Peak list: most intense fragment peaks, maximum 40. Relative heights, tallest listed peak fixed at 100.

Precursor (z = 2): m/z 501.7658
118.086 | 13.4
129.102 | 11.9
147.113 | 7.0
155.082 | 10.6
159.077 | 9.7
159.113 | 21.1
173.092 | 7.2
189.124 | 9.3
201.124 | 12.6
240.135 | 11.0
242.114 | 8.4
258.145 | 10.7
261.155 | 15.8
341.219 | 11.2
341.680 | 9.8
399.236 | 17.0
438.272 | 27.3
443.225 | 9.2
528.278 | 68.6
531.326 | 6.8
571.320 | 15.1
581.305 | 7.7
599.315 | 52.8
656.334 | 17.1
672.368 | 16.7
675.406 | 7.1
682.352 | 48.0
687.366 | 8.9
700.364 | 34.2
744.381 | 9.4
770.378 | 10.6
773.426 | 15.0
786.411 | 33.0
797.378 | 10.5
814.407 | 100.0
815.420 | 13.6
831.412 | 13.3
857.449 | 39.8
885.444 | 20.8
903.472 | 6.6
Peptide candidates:
1) REIEATNAV | near certain, 99%
Formula: C41H71N13O16
Mass error: +2.9 ppm
Bonds covered: 6 of 8
Precursor neutral mass: 1001.517 Da
What each peak is:
118.086 | 13.4 = y_1
129.102 | 11.9 = ?
147.113 | 7.0 = ?
155.082 | 10.6 = int AT-H2O
159.077 | 9.7 = ?
159.113 | 21.1 = ?
173.092 | 7.2 = int AT
189.124 | 9.3 = y_2
201.124 | 12.6 = ?
240.135 | 11.0 = ?
242.114 | 8.4 = ?
258.145 | 10.7 = ?
261.155 | 15.8 = ?
341.219 | 11.2 = ?
341.680 | 9.8 = b_6-H2O 2+
399.236 | 17.0 = b_3
438.272 | 27.3 = ?
443.225 | 9.2 = b_8 2+
528.278 | 68.6 = b_4
531.326 | 6.8 = ?
571.320 | 15.1 = a_5
581.305 | 7.7 = b_5-H2O
599.315 | 52.8 = b_5
656.334 | 17.1 = ?
672.368 | 16.7 = a_6
675.406 | 7.1 = ?
682.352 | 48.0 = b_6-H2O
687.366 | 8.9 = ?
700.364 | 34.2 = b_6
744.381 | 9.4 = ?
770.378 | 10.6 = ?
773.426 | 15.0 = ?
786.411 | 33.0 = a_7
797.378 | 10.5 = b_7-NH3
814.407 | 100.0 = b_7
815.420 | 13.6 = ?
831.412 | 13.3 = ?
857.449 | 39.8 = a_8
885.444 | 20.8 = b_8
903.472 | 6.6 = ?

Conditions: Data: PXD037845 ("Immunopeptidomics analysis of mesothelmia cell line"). The material is from Homo sapiens. The peptides went into the measurement without being digested by a protease. Which instrument? Orbitrap Fusion.